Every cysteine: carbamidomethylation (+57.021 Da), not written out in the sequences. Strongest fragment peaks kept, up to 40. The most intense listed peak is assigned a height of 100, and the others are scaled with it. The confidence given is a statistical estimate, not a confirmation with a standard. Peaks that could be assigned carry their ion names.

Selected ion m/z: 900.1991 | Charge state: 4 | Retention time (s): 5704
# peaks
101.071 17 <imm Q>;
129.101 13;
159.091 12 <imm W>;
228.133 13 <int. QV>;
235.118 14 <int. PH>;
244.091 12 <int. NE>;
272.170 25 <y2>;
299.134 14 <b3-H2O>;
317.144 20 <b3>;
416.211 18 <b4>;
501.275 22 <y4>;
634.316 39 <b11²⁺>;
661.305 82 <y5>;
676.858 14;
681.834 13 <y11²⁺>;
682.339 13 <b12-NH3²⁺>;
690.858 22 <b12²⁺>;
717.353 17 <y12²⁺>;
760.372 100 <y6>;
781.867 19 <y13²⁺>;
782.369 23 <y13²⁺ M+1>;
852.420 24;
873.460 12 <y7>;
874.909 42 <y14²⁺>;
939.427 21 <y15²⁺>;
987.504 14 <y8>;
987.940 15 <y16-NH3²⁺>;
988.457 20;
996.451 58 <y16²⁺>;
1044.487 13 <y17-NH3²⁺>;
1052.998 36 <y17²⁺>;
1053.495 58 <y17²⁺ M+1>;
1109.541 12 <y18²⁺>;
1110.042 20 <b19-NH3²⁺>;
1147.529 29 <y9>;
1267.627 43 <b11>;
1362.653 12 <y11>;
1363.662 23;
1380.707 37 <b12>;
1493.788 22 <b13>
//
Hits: {"STQVPHFLLEDLLLNEWEASKCNIVCTQPR": "very high"}
Precursor error: -2.3 ppm
Intensity explained: 91%
Protein: ATP-dependent RNA helicase DHX29 (DHX29, Q7Z478)
Residues: 602-631
Organism: Homo sapiens
Precursor neutral mass: 3596.767 Da
Order not fixed by the main ion series: S1-Q3, P5-D11, S20-K21, T27-Q28, P29-R30

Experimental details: Source organism: Homo sapiens. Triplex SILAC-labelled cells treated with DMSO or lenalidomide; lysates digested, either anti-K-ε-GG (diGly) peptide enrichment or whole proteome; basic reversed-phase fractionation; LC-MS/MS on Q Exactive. Experimental condition: extract: whole proteome; method: triplex SILAC (light/medium/heavy), basic reversed-phase fractionation, Q Exactive; silac mix: light lenalidomide 1 uM, medium lenalidomide 10 uM, heavy DMSO; fraction: 23. The peptides come from proteins digested with trypsin. Fragmentation: HCD.